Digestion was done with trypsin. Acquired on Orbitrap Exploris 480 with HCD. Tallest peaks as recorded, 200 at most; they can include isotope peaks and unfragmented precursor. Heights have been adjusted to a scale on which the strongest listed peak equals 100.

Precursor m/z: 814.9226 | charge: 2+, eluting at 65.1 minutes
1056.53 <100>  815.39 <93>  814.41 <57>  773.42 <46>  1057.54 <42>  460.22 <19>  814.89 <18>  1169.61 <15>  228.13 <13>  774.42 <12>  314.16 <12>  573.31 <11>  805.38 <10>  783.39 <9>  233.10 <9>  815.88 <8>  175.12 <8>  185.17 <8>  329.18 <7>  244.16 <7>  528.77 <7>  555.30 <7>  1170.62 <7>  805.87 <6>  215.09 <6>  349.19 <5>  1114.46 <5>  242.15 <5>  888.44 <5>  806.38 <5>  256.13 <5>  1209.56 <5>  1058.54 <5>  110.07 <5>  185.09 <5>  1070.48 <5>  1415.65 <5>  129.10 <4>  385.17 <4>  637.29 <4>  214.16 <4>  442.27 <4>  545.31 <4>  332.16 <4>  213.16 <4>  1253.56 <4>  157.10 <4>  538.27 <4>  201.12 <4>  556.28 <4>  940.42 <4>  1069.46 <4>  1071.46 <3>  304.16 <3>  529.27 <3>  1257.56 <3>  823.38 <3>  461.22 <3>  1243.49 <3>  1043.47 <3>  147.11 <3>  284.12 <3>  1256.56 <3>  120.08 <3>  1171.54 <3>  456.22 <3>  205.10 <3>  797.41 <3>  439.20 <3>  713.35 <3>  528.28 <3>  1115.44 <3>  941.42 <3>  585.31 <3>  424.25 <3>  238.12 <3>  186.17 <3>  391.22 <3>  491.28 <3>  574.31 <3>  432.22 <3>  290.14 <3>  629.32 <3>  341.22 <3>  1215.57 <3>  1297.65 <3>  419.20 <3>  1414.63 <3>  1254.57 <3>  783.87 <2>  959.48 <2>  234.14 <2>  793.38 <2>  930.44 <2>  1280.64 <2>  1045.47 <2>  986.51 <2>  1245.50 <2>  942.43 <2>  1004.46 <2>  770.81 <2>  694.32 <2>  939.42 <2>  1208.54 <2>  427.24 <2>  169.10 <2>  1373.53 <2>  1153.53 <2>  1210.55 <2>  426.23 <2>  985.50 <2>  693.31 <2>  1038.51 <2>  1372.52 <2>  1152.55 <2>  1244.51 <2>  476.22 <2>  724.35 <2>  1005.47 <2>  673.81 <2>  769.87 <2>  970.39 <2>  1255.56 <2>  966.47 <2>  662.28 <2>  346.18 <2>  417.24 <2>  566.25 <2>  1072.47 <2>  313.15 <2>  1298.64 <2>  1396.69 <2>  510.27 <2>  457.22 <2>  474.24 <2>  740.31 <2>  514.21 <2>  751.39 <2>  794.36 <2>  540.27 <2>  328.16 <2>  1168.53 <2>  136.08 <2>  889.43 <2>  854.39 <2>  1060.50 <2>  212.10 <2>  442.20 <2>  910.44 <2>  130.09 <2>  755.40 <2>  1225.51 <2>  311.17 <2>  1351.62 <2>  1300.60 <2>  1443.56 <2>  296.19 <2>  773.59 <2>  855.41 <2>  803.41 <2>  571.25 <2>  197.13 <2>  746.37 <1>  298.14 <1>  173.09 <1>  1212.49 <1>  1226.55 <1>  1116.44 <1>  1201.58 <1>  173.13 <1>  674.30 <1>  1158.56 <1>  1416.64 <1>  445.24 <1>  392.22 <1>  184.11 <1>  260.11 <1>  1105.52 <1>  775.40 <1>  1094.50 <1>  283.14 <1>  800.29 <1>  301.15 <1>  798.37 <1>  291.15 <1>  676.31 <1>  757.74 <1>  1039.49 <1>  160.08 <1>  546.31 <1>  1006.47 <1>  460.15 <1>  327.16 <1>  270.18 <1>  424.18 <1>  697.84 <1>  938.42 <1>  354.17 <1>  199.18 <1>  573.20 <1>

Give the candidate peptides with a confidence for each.
* MTVQLPADPGQASVSK - confident, 99%

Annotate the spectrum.
1056.53 is y11 | 773.42 is y8 | 1057.54 is y11 iso1 | 460.22 is b4 | 1169.61 is y12 | 228.13 is int VQ | 774.42 is y8 iso1 | 314.16 is b3-18 | 573.31 is b5 | 233.10 is b2 | 329.18 is int TVQ | 528.77 is y11^2 | 555.30 is b5-18 | 1170.62 is y12 iso1 | 215.09 is b2-18 | 242.15 is int QL | 888.44 is y9 | 1058.54 is y11 iso2 | 129.10 is y1-18 | 545.31 is a5 | 332.16 is b3 | 201.12 is int TV | 556.28 is b5-17 | 529.27 is y11^2 iso1 | 147.11 is y1 | 284.12 is int PAD | 205.10 is a2 | 585.31 is y12^2 | 491.28 is y5 | 574.31 is b5 iso1 | 341.22 is int VQL | 1297.65 is y13 | 959.48 is y10 | 234.14 is y2 | 1280.64 is y13-17 | 169.10 is int PA | 1038.51 is y11-18 | 566.25 is int PADPGQ | 1298.64 is y13 iso1 | 540.27 is int PGQASV | 130.09 is y1-17 | 755.40 is y8-18 | 173.13 is int TV-28 | 283.14 is int PGQ | 1039.49 is y11-17 | 546.31 is a5 iso1

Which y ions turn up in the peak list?
y1, y2, y5, y8, y9, y10, y11, y12 and y13.